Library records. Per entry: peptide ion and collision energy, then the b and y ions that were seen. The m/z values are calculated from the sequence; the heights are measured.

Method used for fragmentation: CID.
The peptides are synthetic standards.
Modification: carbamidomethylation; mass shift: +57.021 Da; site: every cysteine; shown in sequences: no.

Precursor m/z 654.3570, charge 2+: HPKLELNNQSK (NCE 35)
234.145 3 [y2+]
235.119 31 [b2+]
303.174 1 [b5++]
352.190 1 [y6++]
359.716 1 [b6++]
362.203 1 [y3+]
363.214 1 [b3+]
416.712 1 [y7++]
416.737 1 [b7++]
473.254 1 [y8++]
473.759 1 [b8++]
476.246 2 [y4+]
476.298 2 [b4+]
537.301 9 [y9++]
537.788 9 [b9++]
581.304 8 [b10++]
585.828 100 [y10++]
590.289 8 [y5+]
605.341 2 [b5+]
703.373 6 [y6+]
718.425 1 [b6+]
832.416 11 [y7+]
832.468 11 [b7+]
945.500 22 [y8+]
946.510 15 [b8+]
1073.595 55 [y9+]
1074.569 29 [b9+]
1161.601 2 [b10+]
1170.648 5 [y10+]

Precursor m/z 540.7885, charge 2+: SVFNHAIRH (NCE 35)
156.077 8 [y1+]
187.108 5 [b2+]
248.653 3 [y4++]
293.143 1 [b5++]
312.178 24 [y2+]
317.183 13 [y5++]
328.661 1 [b6++]
334.176 3 [b3+]
374.204 14 [y6++]
385.203 1 [b7++]
425.262 25 [y3+]
447.738 100 [y7++]
448.219 100 [b4+]
463.254 30 [b8++]
496.299 48 [y4+]
497.272 16 [y8++]
585.278 14 [b5+]
633.358 32 [y5+]
656.315 15 [b6+]
747.401 19 [y6+]
769.399 18 [b7+]
894.469 17 [y7+]
925.500 48 [b8+]
993.538 1 [y8+]

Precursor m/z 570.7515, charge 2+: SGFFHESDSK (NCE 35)
234.145 37 [y2+]
283.127 1 [y5++]
292.129 27 [b3+]
349.172 5 [y3+]
351.656 14 [y6++]
353.153 1 [b6++]
425.190 24 [y7++]
436.204 28 [y4+]
439.198 5 [b4+]
454.183 1 [b8++]
497.699 1 [b9++]
498.725 60 [y8++]
527.235 32 [y9++]
565.246 9 [y5+]
576.257 10 [b5+]
702.305 100 [y6+]
705.299 29 [b6+]
792.331 8 [b7+]
849.374 60 [y7+]
907.358 86 [b8+]
994.390 22 [b9+]
996.442 7 [y8+]
1053.464 1 [y9+]

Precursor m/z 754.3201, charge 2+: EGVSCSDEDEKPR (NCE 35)
272.172 49 [y2+]
286.140 3 [b3+]
373.172 4 [b4+]
387.193 2 [y6++]
400.267 46 [y3+]
444.707 2 [y7++]
488.223 7 [y8++]
529.309 100 [y4+]
533.202 4 [b5+]
568.238 8 [y9++]
611.754 96 [y10++]
620.234 2 [b6+]
644.336 30 [y5+]
661.288 17 [y11++]
667.264 1 [b12++]
689.799 42 [y12++]
735.261 23 [b7+]
773.379 41 [y6+]
864.304 3 [b8+]
888.406 22 [y7+]
975.438 61 [y8+]
979.331 34 [b9+]
1108.374 14 [b10+]
1135.468 26 [y9+]
1222.500 27 [y10+]
1236.469 10 [b11+]
1321.569 1 [y11+]

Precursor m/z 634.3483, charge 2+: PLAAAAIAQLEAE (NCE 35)
211.144 1 [b2+]
219.098 7 [y2+]
282.181 3 [b3+]
348.140 4 [y3+]
353.218 3 [b4+]
424.255 7 [b5+]
461.224 19 [y4+]
495.293 28 [b6+]
589.283 17 [y5+]
608.377 100 [b7+]
660.320 85 [y6+]
679.414 18 [b8+]
773.404 21 [y7+]
807.472 20 [b9+]
844.441 9 [y8+]
915.478 4 [y9+]
920.556 14 [b10+]
986.515 4 [y10+]
1049.599 28 [b11+]
1057.552 1 [y11+]
1120.636 15 [b12+]
1170.636 1 [y12+]

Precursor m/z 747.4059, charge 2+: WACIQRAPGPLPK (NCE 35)
244.166 28 [y2+]
258.124 5 [b2+]
340.211 1 [y7++]
357.250 4 [y3+]
408.203 2 [b6++]
418.154 13 [b3+]
418.261 13 [y8++]
443.721 1 [b7++]
454.302 12 [y4+]
482.290 3 [y9++]
492.248 2 [b8++]
511.324 10 [y5+]
520.758 3 [b9++]
531.238 5 [b4+]
538.832 2 [y10++]
569.285 8 [b10++]
608.377 56 [y6+]
618.848 64 [y11++]
625.827 10 [b11++]
654.366 21 [y12++]
659.297 5 [b5+]
674.353 10 [b12++]
679.414 16 [y7+]
815.398 25 [b6+]
835.515 21 [y8+]
886.435 56 [b7+]
963.573 28 [y9+]
983.488 5 [b8+]
1040.509 14 [b9+]
1076.657 14 [y10+]
1137.562 3 [b10+]
1236.688 9 [y11+]
1250.646 100 [b11+]
1307.725 2 [y12+]
1347.699 1 [b12+]

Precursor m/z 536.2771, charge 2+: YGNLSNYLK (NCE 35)
221.092 12 [b2+]
260.197 6 [y2+]
269.155 1 [y4++]
335.135 27 [b3+]
369.213 1 [y6++]
423.260 7 [y3+]
426.235 7 [y7++]
448.219 22 [b4+]
454.745 1 [y8++]
624.335 100 [y5+]
649.294 1 [b6+]
737.419 32 [y6+]
812.357 3 [b7+]
851.462 35 [y7+]
908.484 31 [y8+]
925.441 8 [b8+]

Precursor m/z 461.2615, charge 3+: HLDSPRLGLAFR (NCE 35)
175.119 2 [y1+]
197.116 1 [y3++]
227.108 1 [b4++]
251.150 17 [b2+]
253.658 1 [y4++]
282.169 1 [y5++]
322.187 1 [y2+]
338.711 1 [y6++]
353.685 3 [b6++]
366.177 7 [b3+]
393.224 2 [y3+]
410.227 1 [b7++]
416.761 1 [y7++]
453.209 1 [b4+]
465.288 1 [y8++]
495.280 1 [b9++]
506.309 1 [y4+]
508.804 50 [y9++]
530.799 5 [b10++]
550.262 1 [b5+]
563.330 3 [y5+]
566.317 100 [y10++]
604.333 4 [b11++]
622.859 45 [y11++]
676.414 3 [y6+]
706.363 1 [b6+]
819.447 1 [b7+]
832.515 1 [y7+]
876.469 1 [b8+]
929.568 1 [y8+]
989.553 1 [b9+]
1060.590 1 [b10+]

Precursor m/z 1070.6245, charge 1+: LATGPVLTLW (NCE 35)
343.198 1 [b4+]
532.313 4 [y4+]
631.381 1 [y5+]
652.403 30 [b7+]
728.434 14 [y6+]
753.451 30 [b8+]
785.456 23 [y7+]
866.535 100 [b9+]
886.503 39 [y8+]
957.540 1 [y9+]

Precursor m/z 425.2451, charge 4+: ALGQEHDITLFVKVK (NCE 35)
125.430 1 [y3+++]
147.113 1 [y1+]
158.453 1 [y4+++]
185.128 4 [b2+]
207.476 1 [y5+++]
237.176 1 [y4++]
242.150 1 [b3+]
245.171 1 [y6+++]
246.181 1 [y2+]
278.853 1 [y7+++]
310.710 1 [y5++]
316.548 1 [y8+++]
318.659 1 [b6++]
367.252 1 [y6++]
370.208 1 [b4+]
374.276 1 [y3+]
376.172 1 [b7++]
400.576 1 [y10+++]
417.776 1 [y7++]
432.714 1 [b8++]
443.591 1 [y11+++]
473.345 1 [y4+]
474.318 1 [y8++]
483.238 1 [b9++]
484.933 1 [b13+++]
486.277 1 [y12+++]
505.284 100 [y13+++]
517.956 1 [b14+++]
531.832 1 [y9++]
539.780 1 [b10++]
600.361 1 [y10++]
613.314 1 [b11++]
620.413 1 [y5+]
636.310 1 [b6+]
662.848 1 [b12++]
664.882 1 [y11++]
728.912 1 [y12++]
733.497 1 [y6+]
751.337 1 [b7+]
757.422 1 [y13++]
776.430 1 [b14++]
834.545 1 [y7+]
947.629 1 [y8+]
965.469 1 [b9+]
1078.553 1 [b10+]